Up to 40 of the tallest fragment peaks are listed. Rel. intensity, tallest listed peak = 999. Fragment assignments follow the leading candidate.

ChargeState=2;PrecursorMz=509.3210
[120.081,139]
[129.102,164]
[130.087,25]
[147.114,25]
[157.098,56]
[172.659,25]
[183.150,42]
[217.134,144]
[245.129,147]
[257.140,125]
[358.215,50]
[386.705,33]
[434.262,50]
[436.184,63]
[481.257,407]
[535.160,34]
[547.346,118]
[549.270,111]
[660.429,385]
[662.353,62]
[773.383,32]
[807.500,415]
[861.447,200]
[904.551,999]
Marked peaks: 147.114 (y1 +K), 434.262 (y4 +SSI), 547.346 (y5 +I), 660.429 (y6 +L), 807.500 (y7 +F), 904.551 (y8 +P), 358.215 (b3 +IPF), 129.102 (y1-H2O), 130.087 (y1-NH3), 183.150 (a2), 217.134 (int. PF-CO), 245.129 (int. PF), 120.081 (imm. F)
Candidates, best first:
  IPFLISSIK	secure, 99%
Mods: none; Calculated mass: 1016.6270 Da; Intensity explained: 70%; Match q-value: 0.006

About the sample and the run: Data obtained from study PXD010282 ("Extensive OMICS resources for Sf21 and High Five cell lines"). Species in the dataset: Spodoptera frugiperda and Trichoplusia ni. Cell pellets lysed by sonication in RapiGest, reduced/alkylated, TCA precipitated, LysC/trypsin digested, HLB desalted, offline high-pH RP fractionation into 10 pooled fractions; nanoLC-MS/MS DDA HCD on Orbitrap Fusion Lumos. Recorded for this sample: strain: High Five; material: cells; extract: tryptic peptides, high pH reversed-phase prefractionated; method: MaxQuant Andromeda peak list, HCD FTMS. Protease for the digest: trypsin. Fragment m/z values are singly charged equivalents where a charge could be assigned, and as recorded otherwise.